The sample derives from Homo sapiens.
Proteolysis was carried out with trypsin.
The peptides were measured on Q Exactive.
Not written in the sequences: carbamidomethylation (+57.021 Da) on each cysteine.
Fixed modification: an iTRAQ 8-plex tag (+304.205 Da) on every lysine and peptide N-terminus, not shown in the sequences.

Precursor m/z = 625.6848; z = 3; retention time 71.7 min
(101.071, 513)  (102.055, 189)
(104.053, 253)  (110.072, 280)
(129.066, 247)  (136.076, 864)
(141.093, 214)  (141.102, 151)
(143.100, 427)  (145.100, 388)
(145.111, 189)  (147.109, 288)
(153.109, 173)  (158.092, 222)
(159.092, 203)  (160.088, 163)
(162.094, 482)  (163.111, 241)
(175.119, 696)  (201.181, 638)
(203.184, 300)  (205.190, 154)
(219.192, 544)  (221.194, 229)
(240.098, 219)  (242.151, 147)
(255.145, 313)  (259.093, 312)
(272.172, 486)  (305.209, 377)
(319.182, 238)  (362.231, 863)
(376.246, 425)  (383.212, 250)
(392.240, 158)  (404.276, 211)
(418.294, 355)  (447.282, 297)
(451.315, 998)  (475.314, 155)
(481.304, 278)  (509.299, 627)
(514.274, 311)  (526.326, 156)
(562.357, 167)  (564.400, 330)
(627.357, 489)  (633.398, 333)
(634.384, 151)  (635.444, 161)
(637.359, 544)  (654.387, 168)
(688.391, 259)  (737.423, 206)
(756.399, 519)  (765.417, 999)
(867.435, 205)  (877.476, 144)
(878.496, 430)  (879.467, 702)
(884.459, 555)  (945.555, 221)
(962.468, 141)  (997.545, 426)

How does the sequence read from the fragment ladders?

Precursor m/z 625.6848 at 3+ works out to 1874.033 Da neutral mass.

Stepping through the y ions from the C-terminus, beginning from water plus a proton (19.018):
y1 175.119: +156.101 = R
y2 272.172: +97.053 = P
y4 514.274: +242.102 = tentatively N + Q, order unknown
y5 627.357: +113.083 = L/I
y6 756.399: +129.042 = E
y7 884.459: +128.060 = Q
y8 997.545: +113.086 = L/I
Mass difference, last y ion to MH+: 877.49 = an open gap

b series, reading in from the N-terminus, initial value a proton (1.007):
b1 362.231: +361.224 = G with the terminal +304.21
b2 509.299: +147.068 = F
b3 637.359: +128.060 = Q
b4 765.417: +128.058 = Q
b5 878.496: +113.079 = L/I

Partial sequence: GFQQLLQEL{242.102}PR. L = Leu or Ile.

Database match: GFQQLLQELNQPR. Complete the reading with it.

242.102 = NQ (calculated 242.102)
Whole peptide: calculated 1874.032 Da, measured 1874.033.

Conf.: 99%
Peaks accounted for: 101.07 Q immonium, 102.06 E immonium, 158.09 y1-17, 175.12 y1, 255.15 y2-17, 272.17 y2, 362.23 b1, 481.30 a2, 509.30 b2, 514.27 y4, 627.36 y5, 637.36 b3, 737.42 a4, 756.40 y6, 765.42 b4, 867.44 y7-17, 878.50 b5, 884.46 y7, 997.55 y8